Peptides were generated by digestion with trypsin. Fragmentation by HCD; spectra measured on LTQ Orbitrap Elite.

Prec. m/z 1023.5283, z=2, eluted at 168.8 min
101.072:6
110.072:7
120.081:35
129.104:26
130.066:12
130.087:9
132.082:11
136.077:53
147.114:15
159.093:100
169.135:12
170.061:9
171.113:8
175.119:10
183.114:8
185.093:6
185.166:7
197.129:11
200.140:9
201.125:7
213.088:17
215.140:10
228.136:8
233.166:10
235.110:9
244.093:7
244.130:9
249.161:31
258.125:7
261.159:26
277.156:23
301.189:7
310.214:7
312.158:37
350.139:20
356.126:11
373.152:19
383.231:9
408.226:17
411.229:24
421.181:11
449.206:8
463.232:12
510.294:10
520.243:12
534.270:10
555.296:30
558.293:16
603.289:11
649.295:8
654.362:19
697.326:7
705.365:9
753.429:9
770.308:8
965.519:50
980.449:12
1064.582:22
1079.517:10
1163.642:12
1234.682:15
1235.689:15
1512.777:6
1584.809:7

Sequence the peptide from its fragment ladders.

The precursor, m/z 1023.5283 with charge state 2+, has neutral mass 2045.042 Da.

y ladder (C-terminus first), start = water + proton (19.018):
y1 147.114: +128.096 = K
y2 261.159: +114.045 = N
y3 408.226: +147.067 = F
y4 555.296: +147.070 = F
y5 654.362: +99.066 = V
y6 753.429: +99.067 = V
y8 965.519: +212.090 = a gap that may be D + P (this step gives no order)
y9 1064.582: +99.063 = V
y10 1163.642: +99.060 = V
y11 1234.682: +71.040 = A
y13 1512.777: +278.095 = a gap that may be D + Y, or F + M, or M + M(+15.99) (this step gives no order)
Remainder from the last y ion to MH+: 533.27 = a gap, not read here

b ladder as read from the N-terminus, with a proton (1.007) as the base:
b2 277.156: +276.149 = a gap that may be L/I + Y (this step gives no order)
b3 463.232: +186.076 = W
b4 534.270: +71.038 = A
b5 649.295: +115.025 = D

The complement of y 1234.682 lies 163.08 from b 649.295: Y

Sequence with mass gaps: <276.149>WADYAVV<212.090>VVFFNK.

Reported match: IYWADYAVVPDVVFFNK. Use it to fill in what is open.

Gap 276.149 -> IY (276.147)
Gap 212.090 -> PD (212.080)
Calculated mass 2045.030 Da; observed 2045.042 Da.

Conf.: confident, 99%
Fragment assignments: F immonium at 120.081, y1-H2O at 129.104, y1-NH3 at 130.087, Y immonium at 136.077, y1 at 147.114, W immonium at 159.093, int(VP-CO) at 169.135, int(AV) at 171.113, int(PD-CO) at 185.093, int(VP) at 197.129, int(PD) at 213.088, int(YA) at 235.110, y2-NH3 at 244.130, a2 at 249.161, int(WA) at 258.125, y2 at 261.159, b2 at 277.156, int(VPD) at 312.158, int(WAD) at 373.152, y3 at 408.226, int(DYAV) at 449.206, b3 at 463.232, b4 at 534.270, y4 at 555.296, int(PDVVF) at 558.293, b5 at 649.295, y5 at 654.362, int(PDVVFF) at 705.365, y6 at 753.429, y8 at 965.519, y9 at 1064.582, y10 at 1163.642, y11 at 1234.682, y11 13C at 1235.689, y13 at 1512.777